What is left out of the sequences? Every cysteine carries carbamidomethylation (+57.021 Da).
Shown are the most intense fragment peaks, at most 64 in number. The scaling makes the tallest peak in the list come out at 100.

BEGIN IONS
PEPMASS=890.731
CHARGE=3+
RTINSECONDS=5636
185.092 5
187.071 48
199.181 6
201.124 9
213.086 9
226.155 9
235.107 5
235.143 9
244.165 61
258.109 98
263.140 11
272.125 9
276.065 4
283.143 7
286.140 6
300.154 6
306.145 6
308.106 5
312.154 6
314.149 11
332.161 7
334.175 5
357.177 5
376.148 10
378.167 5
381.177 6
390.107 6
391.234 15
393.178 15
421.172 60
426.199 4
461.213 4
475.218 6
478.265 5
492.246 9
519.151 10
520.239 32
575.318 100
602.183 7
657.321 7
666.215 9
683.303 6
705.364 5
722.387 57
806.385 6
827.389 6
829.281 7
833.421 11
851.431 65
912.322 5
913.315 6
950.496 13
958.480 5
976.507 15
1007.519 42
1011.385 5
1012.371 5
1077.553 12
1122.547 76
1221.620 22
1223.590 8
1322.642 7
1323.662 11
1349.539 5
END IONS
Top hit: DAAYVYFCDNETVDGVEFPSFPK, probability 99%
Monoisotopic mass: 2669.1632 Da | Explained intensity: 81% | Cleavages seen: 15 of 22 | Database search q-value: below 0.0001 | Source protein: phosphoserine transaminase (SMACR_04494, A0A8S9A163) | Neutral mass: 2669.171 Da | Order not fixed by the main ion series: D1-A2, F7-T12, P22-K23
Assigned peaks: 185.09 internal-PS; 187.07 b(2); 201.12 internal-TV; 226.16 y(2)-H2O; 235.11 internal-AY; 235.14 internal-YV-CO; 244.17 y(2); 258.11 b(3); 263.14 internal-YV; 272.13 internal-VDG; 276.07 internal-CD; 286.14 internal-GVE; 306.15 internal-AAY; 308.11 internal-FC; 314.15 internal-FPS-H2O; 332.16 internal-FPS; 334.18 internal-AYV; 390.11 internal-CDN; 391.23 y(3); 393.18 a(4); 421.17 b(4); 426.20 internal-YVY; 478.27 y(4); 492.25 a(5); 519.15 internal-CDNE; 520.24 b(5); 575.32 y(5); 683.30 b(6); 705.36 y(6)-NH3; 722.39 y(6); 833.42 y(7)-H2O; 851.43 y(7); 950.50 y(8); 1007.52 y(9); 1122.55 y(10); 1221.62 y(11)

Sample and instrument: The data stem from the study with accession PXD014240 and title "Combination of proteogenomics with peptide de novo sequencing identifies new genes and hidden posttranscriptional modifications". The sample comes from Sordaria macrospora. Sample conditions: strain: R19027 (wild type); genotype: wild type; genome: PRJNA391581; material: mycelium; time: 7 days; medium: BMM liquid medium; method: trypsin digestion, pH 8. The proteins had been digested by trypsin.